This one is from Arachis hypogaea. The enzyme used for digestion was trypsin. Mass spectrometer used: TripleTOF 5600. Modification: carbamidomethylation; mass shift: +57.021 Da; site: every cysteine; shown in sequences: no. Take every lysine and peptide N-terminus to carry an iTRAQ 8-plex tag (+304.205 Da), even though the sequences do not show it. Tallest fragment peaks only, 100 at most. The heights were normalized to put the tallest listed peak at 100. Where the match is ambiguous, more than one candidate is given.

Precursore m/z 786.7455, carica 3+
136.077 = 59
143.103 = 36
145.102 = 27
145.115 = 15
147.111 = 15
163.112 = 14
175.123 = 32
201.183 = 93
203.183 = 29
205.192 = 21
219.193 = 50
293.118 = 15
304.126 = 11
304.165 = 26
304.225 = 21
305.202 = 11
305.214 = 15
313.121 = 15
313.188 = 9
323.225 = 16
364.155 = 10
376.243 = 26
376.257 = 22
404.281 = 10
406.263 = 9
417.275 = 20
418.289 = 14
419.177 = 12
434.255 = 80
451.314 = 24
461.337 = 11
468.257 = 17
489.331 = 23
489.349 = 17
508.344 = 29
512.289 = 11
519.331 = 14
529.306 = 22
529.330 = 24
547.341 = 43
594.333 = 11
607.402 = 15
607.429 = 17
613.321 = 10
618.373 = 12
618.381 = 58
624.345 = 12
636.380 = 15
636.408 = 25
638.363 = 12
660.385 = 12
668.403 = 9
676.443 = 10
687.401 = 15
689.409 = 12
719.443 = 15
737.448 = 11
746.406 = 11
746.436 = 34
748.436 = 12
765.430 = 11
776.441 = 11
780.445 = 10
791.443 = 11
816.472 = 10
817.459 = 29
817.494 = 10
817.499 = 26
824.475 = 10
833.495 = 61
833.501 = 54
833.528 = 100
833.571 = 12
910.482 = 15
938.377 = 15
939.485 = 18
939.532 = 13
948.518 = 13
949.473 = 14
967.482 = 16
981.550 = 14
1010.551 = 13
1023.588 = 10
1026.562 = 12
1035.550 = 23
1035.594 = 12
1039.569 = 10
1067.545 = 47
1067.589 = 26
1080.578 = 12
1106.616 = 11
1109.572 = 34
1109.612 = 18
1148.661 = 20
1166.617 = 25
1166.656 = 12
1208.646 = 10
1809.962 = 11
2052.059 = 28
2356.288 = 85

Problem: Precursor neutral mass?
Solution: 2357.215 Da, obtained as 3 × (m/z − 1.00728).

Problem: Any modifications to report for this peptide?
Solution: Yes. Mods: deamidation on Q13.

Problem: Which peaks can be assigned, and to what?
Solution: 136.08 is Imm-Y | 175.12 is y1+ | 304.23 is y2++ | 305.21 is whole tag | 417.28 is y4++ | 529.33 is b2-NH3+ | 607.43 is y2+ | 624.35 is y8++ | 719.44 is y3-NH3+ | 816.47 is b5-NH3+ | 833.50 is b5+ | 833.53 is y4+ | 948.52 is y5+ | 1035.59 is y6+ | 1148.66 is y7+

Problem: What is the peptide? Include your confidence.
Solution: QISEAYDVLSDPQ[Deamidated]KR [secure, 98%]

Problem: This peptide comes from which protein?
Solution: J domain-containing protein (Ahy_A08g039856, A0A445BXJ2), residues 179 to 193 (other genes whose proteins hold it: 2).

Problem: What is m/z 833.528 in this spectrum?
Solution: The identity of the m/z 833.528 peak is y4+: the last 4 residues (PQKR), charge 1+.